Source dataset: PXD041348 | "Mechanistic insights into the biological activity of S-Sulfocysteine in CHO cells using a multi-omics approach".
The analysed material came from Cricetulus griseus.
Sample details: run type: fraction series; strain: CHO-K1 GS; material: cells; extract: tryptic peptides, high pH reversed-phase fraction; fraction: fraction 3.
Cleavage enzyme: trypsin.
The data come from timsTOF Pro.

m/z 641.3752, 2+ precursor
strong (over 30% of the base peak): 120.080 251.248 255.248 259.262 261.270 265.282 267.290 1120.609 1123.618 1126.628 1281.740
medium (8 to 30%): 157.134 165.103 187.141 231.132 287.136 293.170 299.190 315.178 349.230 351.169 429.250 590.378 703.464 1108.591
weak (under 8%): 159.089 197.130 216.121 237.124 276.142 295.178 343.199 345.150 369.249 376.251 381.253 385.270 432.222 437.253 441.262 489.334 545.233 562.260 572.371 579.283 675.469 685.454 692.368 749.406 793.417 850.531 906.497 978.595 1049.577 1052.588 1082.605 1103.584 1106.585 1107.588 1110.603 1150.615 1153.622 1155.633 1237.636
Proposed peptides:
1. (tmtpro)-AITIFQER: highly likely
Formula: C52[13C]7H97N13[15N]2O16 | Calculated monoisotopic mass: 1280.7413 Da | Precursor mass error: -4.3 ppm | Explained intensity: 24% | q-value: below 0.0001 | Measured neutral mass: 1280.736 Da | Order not shown by the fragments: E7-R8
Peak labels: [(432.222, "y_3 +QER"), (579.283, "y_4 +F"), (692.368, "y_5 +I"), (793.417, "y_6 +T"), (906.497, "y_7 +I"), (376.251, "b_1 +(tmtpro)-A"), (489.334, "b_2 +I"), (590.378, "b_3 +T"), (703.464, "b_4 +I"), (850.531, "b_5 +F"), (978.595, "b_6 +Q"), (287.136, "y_2-NH3"), (562.260, "y_4-NH3"), (572.371, "b_3-H2O"), (685.454, "b_4-H2O"), (675.469, "a_4"), (1281.740, "parent"), (120.080, "immonium F")]